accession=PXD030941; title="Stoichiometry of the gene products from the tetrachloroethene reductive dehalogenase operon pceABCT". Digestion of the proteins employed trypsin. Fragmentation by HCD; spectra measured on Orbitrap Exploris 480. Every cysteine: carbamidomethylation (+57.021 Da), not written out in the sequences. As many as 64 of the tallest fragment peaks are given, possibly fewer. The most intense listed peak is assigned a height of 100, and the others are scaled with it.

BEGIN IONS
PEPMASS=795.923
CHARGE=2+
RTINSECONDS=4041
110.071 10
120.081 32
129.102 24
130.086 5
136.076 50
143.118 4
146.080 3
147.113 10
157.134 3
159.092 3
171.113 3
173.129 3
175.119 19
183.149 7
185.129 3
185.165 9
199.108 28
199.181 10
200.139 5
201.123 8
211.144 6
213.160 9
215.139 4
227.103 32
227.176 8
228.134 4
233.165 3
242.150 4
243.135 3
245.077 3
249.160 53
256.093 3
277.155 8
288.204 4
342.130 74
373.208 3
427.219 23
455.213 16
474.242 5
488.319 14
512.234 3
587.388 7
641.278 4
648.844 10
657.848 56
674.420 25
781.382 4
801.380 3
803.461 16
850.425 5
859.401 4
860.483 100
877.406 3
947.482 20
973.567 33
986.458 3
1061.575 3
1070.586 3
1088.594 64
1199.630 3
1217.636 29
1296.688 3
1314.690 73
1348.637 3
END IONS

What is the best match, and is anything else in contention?
YIPEDIGESVSLLR
Estimated confidence: 0.99

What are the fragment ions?
ion	m/z
immonium Y	136.076
internal IG-CO	143.118
internal IG	171.113
internal SL-CO	173.129
y1	175.119
internal IP-CO	183.149
internal PE-CO	199.108
internal LL-CO	199.181
internal SL	201.123
internal IP	211.144
internal PE	227.103
internal LL	227.176
internal ED	245.077
a2	249.160
b2	277.155
y2	288.204
internal PED	342.130
internal IPED	455.213
y4	488.319
internal PEDIG	512.234
y5	587.388
internal PEDIGE	641.278
y12-H2O++	648.844
y12++	657.848
y6	674.420
y7	803.461
y8	860.483
y9	973.567
y10-H2O	1070.586
y10	1088.594
y11-H2O	1199.630
y11	1217.636
y12-H2O	1296.688
y12	1314.690

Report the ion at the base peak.
Identity of m/z 860.483: y8 - the last 8 residues (GESVSLLR), charge 1+.

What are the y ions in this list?
y1, y2, y4, y5, y6, y7, y8, y9, y10, y11 and y12.

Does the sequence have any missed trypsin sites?
Zero missed sites.

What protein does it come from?
Uncharacterized protein (GQ588_01945, A0A857DF49), residues 229 to 242.